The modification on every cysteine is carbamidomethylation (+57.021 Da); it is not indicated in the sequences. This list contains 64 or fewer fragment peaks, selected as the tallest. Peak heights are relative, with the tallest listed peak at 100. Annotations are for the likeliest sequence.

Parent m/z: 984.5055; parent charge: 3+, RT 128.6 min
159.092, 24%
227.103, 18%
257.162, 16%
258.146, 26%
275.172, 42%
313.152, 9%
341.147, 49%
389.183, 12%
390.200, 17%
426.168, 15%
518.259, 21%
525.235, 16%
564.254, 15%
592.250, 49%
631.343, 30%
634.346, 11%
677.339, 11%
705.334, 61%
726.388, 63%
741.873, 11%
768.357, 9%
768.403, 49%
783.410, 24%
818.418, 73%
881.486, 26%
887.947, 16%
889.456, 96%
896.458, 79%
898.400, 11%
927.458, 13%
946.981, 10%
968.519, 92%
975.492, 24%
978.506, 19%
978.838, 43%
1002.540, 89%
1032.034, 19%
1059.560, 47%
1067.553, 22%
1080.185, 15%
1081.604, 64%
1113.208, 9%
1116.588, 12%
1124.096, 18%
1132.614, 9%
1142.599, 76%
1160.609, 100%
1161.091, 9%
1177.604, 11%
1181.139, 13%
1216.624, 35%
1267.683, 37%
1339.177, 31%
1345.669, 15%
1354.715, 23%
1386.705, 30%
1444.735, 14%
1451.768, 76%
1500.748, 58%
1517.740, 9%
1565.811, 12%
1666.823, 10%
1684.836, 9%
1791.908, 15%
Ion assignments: 275.172 -> y2, 390.200 -> y3, 518.259 -> y4, 631.343 -> y5, 768.403 -> y6, 881.486 -> y7, 968.519 -> y8, 1081.604 -> y9, 1267.683 -> y10, 634.346 -> y10^2, 1354.715 -> y11, 1451.768 -> y12, 726.388 -> y12^2, 1565.811 -> y13, 783.410 -> y13^2, 1791.908 -> y15, 896.458 -> y15^2, 946.981 -> y16^2, 975.492 -> y17^2, 1032.034 -> y18^2, 1067.553 -> y19^2, 1124.096 -> y20^2, 592.250 -> b7, 705.334 -> b8, 818.418 -> b9, 889.456 -> b10, 1002.540 -> b11, 1059.560 -> b12, 1160.609 -> b13, 1386.705 -> b15, 1500.748 -> b16, 1684.836 -> b18, 1161.091 -> b23^2, 1339.177 -> b26^2, 257.162 -> y2-H2O, 258.146 -> y2-NH3, 887.947 -> y15-NH3^2, 1142.599 -> b13-H2O, 741.873 -> b16-H2O^2, 1666.823 -> b18-H2O, 564.254 -> a7, 677.339 -> a8, 1132.614 -> a13, 978.506 -> p-H2O^3, 978.838 -> p-NH3^3, 227.103 -> int(PE), 341.147 -> int(PEN), 525.235 -> int(PENPS), 159.092 -> imm(W)
Potential peptides:
1. (pyro)-QAAGSGHLLALGTPENPSWLSLHLQDQK [almost certain, 99%]
Mods: cyclisation to pyroglutamate on the N-terminus | Elemental formula: C131H203N37O41 | Bond coverage: 19 of 27 | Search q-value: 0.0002 | Protein match: Sex hormone-binding globulin (SHBG, P04278) | Residues: 258-285

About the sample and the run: The sample was sourced from Homo sapiens. The digest was prepared with trypsin. The fragmentation method was HCD.